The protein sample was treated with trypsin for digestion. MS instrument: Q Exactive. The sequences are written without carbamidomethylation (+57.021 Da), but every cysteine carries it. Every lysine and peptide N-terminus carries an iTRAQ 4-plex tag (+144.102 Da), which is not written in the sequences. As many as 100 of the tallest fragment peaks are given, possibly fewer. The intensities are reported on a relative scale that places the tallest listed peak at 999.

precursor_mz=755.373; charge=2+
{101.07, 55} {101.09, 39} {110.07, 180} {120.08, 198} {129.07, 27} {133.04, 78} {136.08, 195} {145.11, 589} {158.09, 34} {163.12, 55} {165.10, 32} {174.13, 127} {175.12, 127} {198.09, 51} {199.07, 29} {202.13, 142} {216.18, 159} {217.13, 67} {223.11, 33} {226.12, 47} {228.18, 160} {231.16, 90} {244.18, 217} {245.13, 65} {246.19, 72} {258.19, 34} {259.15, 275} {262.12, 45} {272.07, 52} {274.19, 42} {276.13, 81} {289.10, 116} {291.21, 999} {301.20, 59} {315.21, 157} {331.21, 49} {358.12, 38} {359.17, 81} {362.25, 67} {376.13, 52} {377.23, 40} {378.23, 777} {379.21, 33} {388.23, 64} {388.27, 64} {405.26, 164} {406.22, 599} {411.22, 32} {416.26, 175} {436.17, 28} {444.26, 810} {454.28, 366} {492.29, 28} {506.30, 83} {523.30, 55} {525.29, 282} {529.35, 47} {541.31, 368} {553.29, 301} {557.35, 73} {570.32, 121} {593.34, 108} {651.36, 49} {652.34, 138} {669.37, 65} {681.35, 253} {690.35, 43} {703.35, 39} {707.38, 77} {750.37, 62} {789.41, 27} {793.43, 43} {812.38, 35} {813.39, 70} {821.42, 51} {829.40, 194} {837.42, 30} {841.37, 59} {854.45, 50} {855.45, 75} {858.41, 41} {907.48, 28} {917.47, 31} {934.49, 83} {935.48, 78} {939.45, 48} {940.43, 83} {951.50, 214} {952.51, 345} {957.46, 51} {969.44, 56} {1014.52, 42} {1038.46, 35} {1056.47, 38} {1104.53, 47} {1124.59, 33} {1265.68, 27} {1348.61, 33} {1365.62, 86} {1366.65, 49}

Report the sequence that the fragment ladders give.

The precursor's neutral mass is 1508.731 Da, given m/z 755.373 and charge 2+.

y ladder, starting at 19.018 for water plus a proton, read from the C-terminus:
y1 291.21: +272.19 = K(+144.10)
y2 454.28: +163.07 = Y
y3 541.31: +87.03 = S
y4 669.37: +128.06 = Q
y5 829.40: +160.03 = C(+57.02)
y6 957.46: +128.06 = Q
y7 1104.53: +147.07 = F
Delta (MH+ - last y): 405.21 = perhaps F + N, after taking off the terminal +144.10 (order unknown)

From a start of one proton (1.007), the b ions read from the N-terminal end:
b1 202.13: +201.12 = G with the terminal +144.10
b2 259.15: +57.02 = G
b3 406.22: +147.07 = F
b4 553.29: +147.07 = F
b5 681.35: +128.06 = Q
b6 841.37: +160.02 = C(+57.02)
b7 969.44: +128.07 = Q
b8 1056.47: +87.03 = S
The whole peptide (MH+ - H2O) lies 435.26 above the last b ion, matching perhaps K(+144.10) + Y (order unknown)

The matching sequence is GGFFQCQSYK, which has a calculated mass of 1508.733 Da.

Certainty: near certain, 99%
Annotation:
291.21	y1
454.28	y2
541.31	y3
669.37	y4
829.40	y5
957.46	y6
1104.53	y7
202.13	b1
259.15	b2
406.22	b3
553.29	b4
681.35	b5
841.37	b6
969.44	b7
1056.47	b8
274.19	y1-NH3
523.30	y3-H2O
651.36	y4-H2O
652.34	y4-NH3
812.38	y5-NH3
939.45	y6-H2O
940.43	y6-NH3
1038.46	b8-H2O
174.13	a1
231.16	a2
378.23	a3
525.29	a4
813.39	a6
276.13	FQ internal
289.10	QC internal
358.12	CQS-H2O internal
376.13	CQS internal
436.17	FQC internal
101.07	Q immonium
120.08	F immonium
133.04	C(cam) immonium
136.08	Y immonium
145.11	cleaved tag